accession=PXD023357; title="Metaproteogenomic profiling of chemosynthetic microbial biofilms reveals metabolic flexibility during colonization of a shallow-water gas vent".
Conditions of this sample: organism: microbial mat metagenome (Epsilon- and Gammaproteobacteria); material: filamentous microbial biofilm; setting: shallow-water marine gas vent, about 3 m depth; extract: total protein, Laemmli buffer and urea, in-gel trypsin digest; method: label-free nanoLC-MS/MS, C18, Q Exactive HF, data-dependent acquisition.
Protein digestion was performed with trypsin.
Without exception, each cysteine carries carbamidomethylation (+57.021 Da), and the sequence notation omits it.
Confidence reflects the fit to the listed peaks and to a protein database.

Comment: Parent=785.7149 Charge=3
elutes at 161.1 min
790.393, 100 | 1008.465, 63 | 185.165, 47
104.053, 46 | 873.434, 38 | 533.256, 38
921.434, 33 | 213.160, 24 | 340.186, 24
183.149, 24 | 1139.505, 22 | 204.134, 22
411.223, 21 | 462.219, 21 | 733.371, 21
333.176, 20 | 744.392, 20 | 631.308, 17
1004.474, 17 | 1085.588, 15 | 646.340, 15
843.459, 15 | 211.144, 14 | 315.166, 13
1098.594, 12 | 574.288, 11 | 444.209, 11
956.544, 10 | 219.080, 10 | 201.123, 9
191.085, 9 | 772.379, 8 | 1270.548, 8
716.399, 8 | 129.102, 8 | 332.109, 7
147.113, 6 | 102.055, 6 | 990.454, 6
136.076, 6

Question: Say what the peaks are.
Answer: 102.055 = immonium E, 104.053 = immonium M, 129.102 = y1-H2O, 136.076 = immonium Y, 147.113 = y1, 183.149 = internal LP-CO, 185.165 = a2, 191.085 = internal MS-CO, 201.123 = internal SL, 204.134 = y2, 211.144 = internal LP, 213.160 = b2, 219.080 = internal MS, 315.166 = y3-H2O, 333.176 = y3, 340.186 = internal PIE, 411.223 = internal PIEA, 444.209 = y4-H2O, 462.219 = y4, 533.256 = y5, 574.288 = internal PIEAY, 631.308 = internal PIEAYG, 646.340 = y6, 733.371 = y7, 772.379 = y8-H2O, 790.393 = y8, 843.459 = b8, 921.434 = y9, 956.544 = b9, 990.454 = y10-H2O, 1008.465 = y10, 1085.588 = b10, 1139.505 = y11, 1270.548 = y12

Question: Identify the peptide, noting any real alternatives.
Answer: VLPIEAYGIEMMSMGSLAEEGK
How sure: 99%
Competing matches: none close

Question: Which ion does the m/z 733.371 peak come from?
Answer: The ion at m/z 733.371 is y7, corresponding to the last 7 residues (SLAEEGK), charge 1+.

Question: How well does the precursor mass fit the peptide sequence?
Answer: We calculate m/z 785.7142, so the error is +0.9 ppm.

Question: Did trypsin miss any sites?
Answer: It has none.

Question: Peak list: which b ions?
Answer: b2, b8, b9 and b10.